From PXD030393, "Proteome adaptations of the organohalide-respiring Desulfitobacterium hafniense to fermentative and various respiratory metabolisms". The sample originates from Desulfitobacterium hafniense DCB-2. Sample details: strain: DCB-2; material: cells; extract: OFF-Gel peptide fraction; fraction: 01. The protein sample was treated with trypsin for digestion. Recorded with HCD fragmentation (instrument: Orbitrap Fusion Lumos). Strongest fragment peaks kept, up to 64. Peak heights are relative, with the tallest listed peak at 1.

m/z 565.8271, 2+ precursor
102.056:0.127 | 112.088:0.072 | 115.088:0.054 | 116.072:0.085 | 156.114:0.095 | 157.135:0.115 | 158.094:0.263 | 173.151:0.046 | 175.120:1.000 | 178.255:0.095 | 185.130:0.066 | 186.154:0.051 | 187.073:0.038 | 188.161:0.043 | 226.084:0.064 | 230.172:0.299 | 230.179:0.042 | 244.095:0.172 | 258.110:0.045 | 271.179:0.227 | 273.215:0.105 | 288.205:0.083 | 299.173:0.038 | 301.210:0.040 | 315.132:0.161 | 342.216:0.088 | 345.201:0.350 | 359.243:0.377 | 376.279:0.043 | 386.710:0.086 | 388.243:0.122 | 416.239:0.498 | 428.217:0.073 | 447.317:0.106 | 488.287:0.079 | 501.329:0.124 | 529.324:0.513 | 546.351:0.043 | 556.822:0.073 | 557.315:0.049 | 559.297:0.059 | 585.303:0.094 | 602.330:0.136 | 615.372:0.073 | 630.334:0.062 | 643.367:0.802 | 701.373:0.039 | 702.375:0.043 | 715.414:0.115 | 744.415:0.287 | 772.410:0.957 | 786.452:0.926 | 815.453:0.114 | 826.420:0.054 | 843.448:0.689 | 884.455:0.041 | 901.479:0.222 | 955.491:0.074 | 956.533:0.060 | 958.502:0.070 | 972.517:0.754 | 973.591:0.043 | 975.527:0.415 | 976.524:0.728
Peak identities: y1 +R = 175.120 | y2 +L = 288.205 | y3 +A = 359.243 | y4 +E = 488.287 | y5 +N = 602.330 | y6 +I = 715.414 | y7 +A = 786.452 | b1 +[TMT6plex]-D = 345.201 | b2 +A = 416.239 | b3 +I = 529.324 | b4 +N = 643.367 | b5 +E = 772.410 | b6 +A = 843.448 | b7 +L = 956.533 | y1-NH3 = 158.094 | y2-NH3 = 271.179 | y3-NH3 = 342.216 | y5-NH3 = 585.303 | b6-NH3 = 826.420 | a2 = 388.243 | a3 = 501.329 | a4 = 615.372 | a5 = 744.415 | a6 = 815.453 | precursor-H2O²⁺ = 556.822 | precursor-NH3²⁺ = 557.315 | int. AI-CO = 157.135 | int. AI = 185.130 | int. NE-H2O = 226.084 | int. NE = 244.095 | int. AIN = 299.173 | int. NEA = 315.132 | int. AINE = 428.217 | immonium E = 102.056 | immonium R-NH3 = 112.088 | tag ion = 230.172
Peptide matches: {"[TMT6plex]-DAINEALR": "99%"}
Mods: a TMT 6/10/11-plex tag on the N-terminus
Molecular formula: C45[13C]4H84N13[15N]O16
Share of listed intensity explained: 72%
Bonds covered: 7 of 7
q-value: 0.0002
Taxon: Desulfitobacterium hafniense
Neutral mass: 1129.640 Da